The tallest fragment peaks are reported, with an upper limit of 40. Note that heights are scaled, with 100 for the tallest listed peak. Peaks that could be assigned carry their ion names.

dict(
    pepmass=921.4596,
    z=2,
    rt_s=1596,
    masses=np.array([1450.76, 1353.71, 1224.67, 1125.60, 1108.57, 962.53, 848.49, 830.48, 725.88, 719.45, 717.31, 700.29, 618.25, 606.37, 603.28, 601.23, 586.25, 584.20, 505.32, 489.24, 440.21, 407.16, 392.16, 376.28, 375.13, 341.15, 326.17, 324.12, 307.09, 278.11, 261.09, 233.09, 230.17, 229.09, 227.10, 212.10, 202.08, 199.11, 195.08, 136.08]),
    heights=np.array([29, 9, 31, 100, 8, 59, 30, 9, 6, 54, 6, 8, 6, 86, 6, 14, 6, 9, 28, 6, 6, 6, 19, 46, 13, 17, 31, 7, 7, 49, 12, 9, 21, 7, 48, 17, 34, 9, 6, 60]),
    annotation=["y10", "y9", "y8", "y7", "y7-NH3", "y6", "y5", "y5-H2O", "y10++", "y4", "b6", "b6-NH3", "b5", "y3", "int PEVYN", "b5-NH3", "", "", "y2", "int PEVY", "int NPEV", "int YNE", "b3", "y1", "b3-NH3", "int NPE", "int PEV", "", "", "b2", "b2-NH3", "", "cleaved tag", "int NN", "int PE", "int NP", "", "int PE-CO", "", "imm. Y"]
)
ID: YNNPEVYNEITEK(+229.16) - 0.99
Mass error: +0.0 ppm
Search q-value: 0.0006
Measured neutral mass: 1840.905 Da
Order not fixed by the main ion series: Y1-N2

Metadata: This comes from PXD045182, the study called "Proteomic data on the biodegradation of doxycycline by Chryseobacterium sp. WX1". The biological material was derived from Chryseobacterium sp. P567. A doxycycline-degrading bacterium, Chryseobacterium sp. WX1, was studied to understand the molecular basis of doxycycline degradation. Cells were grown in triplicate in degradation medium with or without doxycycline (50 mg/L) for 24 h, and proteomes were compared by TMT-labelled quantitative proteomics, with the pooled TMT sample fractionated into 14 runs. The sample: strain: WX1; material: cells; time: 24 h; medium: doxycycline degradation medium. Protease for the digest: trypsin. Acquisition details: instrument Orbitrap Exploris 480, fragmentation HCD.